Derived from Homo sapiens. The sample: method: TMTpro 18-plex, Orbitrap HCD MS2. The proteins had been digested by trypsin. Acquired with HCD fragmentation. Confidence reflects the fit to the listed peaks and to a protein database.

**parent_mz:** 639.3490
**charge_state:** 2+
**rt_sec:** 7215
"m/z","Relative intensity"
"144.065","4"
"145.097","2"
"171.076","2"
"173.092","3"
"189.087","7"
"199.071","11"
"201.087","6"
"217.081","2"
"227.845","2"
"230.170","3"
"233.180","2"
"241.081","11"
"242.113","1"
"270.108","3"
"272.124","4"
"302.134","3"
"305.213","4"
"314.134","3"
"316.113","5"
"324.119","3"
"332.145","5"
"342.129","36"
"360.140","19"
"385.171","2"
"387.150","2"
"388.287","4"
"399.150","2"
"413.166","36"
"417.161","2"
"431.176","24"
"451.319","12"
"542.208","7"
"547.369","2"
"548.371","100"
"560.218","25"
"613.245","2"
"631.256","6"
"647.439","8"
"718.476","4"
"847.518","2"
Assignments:
* 451.319 = y1 +K(+304.21)
* 548.371 = y2 +P
* 647.439 = y3 +V
* 718.476 = y4 +A
* 847.518 = y5 +E
* 144.065 = b1 +(+42.01)-T
* 360.140 = b3 +DT
* 431.176 = b4 +A
* 560.218 = b5 +E
* 631.256 = b6 +A
* 241.081 = b2-H2O
* 342.129 = b3-H2O
* 413.166 = b4-H2O
* 542.208 = b5-H2O
* 613.245 = b6-H2O
* 332.145 = a3
* 145.097 = internal-TA-CO
* 173.092 = internal-TA
* 189.087 = internal-DT-CO
* 199.071 = internal-DT-H2O
* 201.087 = internal-AE
* 217.081 = internal-DT
* 272.124 = internal-AEA
* 302.134 = internal-TAE
* 417.161 = internal-DTAE
* 305.213 = cleaved tag
Candidate sequences:
1) (+42.01)-TDTAEAVPK(+304.21) (99%)
Cleavages seen: 7 of 8; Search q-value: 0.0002; From protein: RNA guanine-N7 methyltransferase activating subunit (RAMAC, Q9BTL3); Protein positions: 2-10; Species: Homo sapiens; Measured neutral mass: 1276.683 Da